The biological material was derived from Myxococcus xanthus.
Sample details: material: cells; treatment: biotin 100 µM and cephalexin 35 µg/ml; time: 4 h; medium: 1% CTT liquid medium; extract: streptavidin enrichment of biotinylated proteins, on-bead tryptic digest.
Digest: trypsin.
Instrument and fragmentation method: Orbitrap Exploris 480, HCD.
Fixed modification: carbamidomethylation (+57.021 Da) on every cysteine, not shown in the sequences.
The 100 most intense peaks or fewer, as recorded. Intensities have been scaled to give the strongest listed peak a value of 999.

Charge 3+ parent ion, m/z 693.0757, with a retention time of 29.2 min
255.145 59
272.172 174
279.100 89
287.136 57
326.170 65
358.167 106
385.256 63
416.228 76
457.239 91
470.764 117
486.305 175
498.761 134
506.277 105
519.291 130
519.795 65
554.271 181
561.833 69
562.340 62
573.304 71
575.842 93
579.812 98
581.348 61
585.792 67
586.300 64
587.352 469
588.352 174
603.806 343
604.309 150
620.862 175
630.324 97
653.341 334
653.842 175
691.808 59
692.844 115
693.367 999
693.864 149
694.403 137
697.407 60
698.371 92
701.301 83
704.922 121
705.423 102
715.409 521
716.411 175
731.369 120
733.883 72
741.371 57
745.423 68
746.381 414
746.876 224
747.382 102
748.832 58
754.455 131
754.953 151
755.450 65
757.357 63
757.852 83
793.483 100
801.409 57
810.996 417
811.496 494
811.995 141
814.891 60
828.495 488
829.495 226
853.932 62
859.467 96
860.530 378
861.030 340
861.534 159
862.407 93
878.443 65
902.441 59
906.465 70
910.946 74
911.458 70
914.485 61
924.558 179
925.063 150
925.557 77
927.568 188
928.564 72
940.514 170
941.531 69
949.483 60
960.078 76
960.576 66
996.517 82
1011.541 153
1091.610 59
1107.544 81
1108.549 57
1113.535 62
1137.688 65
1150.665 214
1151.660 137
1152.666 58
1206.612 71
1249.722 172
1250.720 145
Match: ASAQVLVRDPLVLQTTLPR [secure]
Modifications: none | Chemical formula: C92H161N27O27 | Precursor mass error: -0.1 ppm | Bonds covered: 15 of 18 | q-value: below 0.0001 | Order not shown by the fragments: A1-S2, R8-D9, P18-R19
Fragment annotation:
272.17,y2
385.26,y3
486.31,y4
587.35,y5
715.41,y6
828.50,y7
927.57,y8
1137.69,y10
704.92,y12++
754.46,y13++
811.00,y14++
860.53,y15++
924.56,y16++
960.08,y17++
358.17,b4
457.24,b5
940.51,b9
470.76,b9++
519.29,b10++
1150.67,b11
575.84,b11++
1249.72,b12
255.15,y2-NH3
697.41,y6-H2O
287.14,int SAQ
326.17,int DPL
519.80,b10++ isotope
588.35,y5 isotope
705.42,y12++ isotope
716.41,y6 isotope
754.95,y13++ isotope
755.45,y13++ 2nd isotope
811.50,y14++ isotope
812.00,y14++ 2nd isotope
829.50,y7 isotope
861.03,y15++ isotope
861.53,y15++ 2nd isotope
925.06,y16++ isotope
925.56,y16++ 2nd isotope
928.56,y8 isotope
960.58,y17++ isotope
1151.66,b11 isotope
1152.67,b11 2nd isotope
1250.72,b12 isotope